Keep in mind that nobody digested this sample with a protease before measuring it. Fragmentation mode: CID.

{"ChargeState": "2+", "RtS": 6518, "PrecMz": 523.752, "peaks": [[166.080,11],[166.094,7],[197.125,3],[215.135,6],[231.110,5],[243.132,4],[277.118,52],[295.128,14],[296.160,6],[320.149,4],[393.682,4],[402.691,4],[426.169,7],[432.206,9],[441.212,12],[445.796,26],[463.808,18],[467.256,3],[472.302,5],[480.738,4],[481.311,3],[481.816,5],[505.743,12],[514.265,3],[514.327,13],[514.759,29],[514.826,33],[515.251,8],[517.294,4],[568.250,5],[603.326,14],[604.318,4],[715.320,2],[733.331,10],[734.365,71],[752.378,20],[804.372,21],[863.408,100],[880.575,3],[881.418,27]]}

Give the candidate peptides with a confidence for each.
EIAGHIMEF (secure)

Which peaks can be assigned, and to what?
{"295.128": "y2", "426.169": "y3", "733.331": "y6", "804.372": "y7", "402.691": "y7^2", "243.132": "b2", "752.378": "b7", "881.418": "b8", "441.212": "b8^2", "277.118": "y2-H2O", "715.320": "y6-H2O", "393.682": "y7-H2O^2", "296.160": "b3-H2O", "603.326": "b6-H2O", "734.365": "b7-H2O", "863.408": "b8-H2O", "432.206": "b8-H2O^2", "215.135": "a2"}

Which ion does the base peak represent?
The peak at m/z 863.408 comes from b8-H2O, that is, the first 8 residues (EIAGHIME), charge 1+ after loss of water.